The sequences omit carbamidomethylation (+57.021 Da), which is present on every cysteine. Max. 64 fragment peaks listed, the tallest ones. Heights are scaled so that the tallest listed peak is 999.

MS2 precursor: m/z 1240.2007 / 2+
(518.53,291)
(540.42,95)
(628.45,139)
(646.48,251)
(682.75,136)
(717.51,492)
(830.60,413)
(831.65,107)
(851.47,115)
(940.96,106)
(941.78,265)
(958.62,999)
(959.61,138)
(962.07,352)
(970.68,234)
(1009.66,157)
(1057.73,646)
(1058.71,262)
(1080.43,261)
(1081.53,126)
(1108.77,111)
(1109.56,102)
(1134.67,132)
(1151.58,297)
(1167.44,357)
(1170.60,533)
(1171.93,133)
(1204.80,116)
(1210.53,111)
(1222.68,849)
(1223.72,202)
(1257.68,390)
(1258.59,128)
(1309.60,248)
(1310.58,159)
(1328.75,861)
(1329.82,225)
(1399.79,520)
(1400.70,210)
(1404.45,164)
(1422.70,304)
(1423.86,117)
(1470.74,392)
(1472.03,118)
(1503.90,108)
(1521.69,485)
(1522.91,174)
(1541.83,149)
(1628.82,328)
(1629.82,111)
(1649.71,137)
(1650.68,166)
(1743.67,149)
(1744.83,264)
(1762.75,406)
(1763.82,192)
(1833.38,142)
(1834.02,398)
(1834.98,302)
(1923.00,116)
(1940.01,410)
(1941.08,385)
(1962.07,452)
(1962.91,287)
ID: VIVLDPVDSAAAASLVQLAQSQGVK 99%
Modifications: none
Elemental formula: C109H187N29O36
Theoretical neutral mass: 2478.3694 Da
Precursor error: +7.1 ppm
Explained intensity: 84%
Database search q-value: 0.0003
Residues whose order the peaks leave open: V1-D5, P6-V7, S21-K25
Labelled peaks:
958.62	y9
1328.75	y13
1222.68	b13
1057.73	y10
1170.60	y11
1399.79	y14
717.51	y7
1521.69	b16
1962.07	b20
830.60	y8
1940.01	y20
1762.75	b18
1834.02	b19
1470.74	y15
1257.68	y12
1941.08	y20 isotope
1628.82	y17
1422.70	b15
1834.98	b19 isotope
1151.58	b12
1962.91	b20 isotope
1744.83	b18-H2O
1058.71	y10 isotope
1080.43	b11
646.48	y6
1309.60	b14
970.68	y20 2+
1329.82	y13 isotope
1400.70	y14 isotope
1223.72	b13 isotope
1763.82	b18 isotope
1650.68	b17 isotope
1310.58	b14 isotope
1009.66	b10
1743.67	y18
1541.83	y16
628.45	y6-H2O
959.61	y9 isotope
1649.71	b17
1258.59	y12 isotope
1081.53	b11 isotope
1423.86	b15 isotope
1923.00	y20-NH3
851.47	b8
1629.82	y17 isotope
1503.90	b16-H2O
831.65	y8 isotope
540.42	b5

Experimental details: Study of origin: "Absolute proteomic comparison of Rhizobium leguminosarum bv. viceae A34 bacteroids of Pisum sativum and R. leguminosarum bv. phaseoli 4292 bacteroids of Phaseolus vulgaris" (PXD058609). Experimental condition: material: root nodule bacteroids. enzyme=trypsin. Acquisition details: instrument LTQ Orbitrap, fragmentation CID. MS2 resolution: low (0.5 m/z tolerance).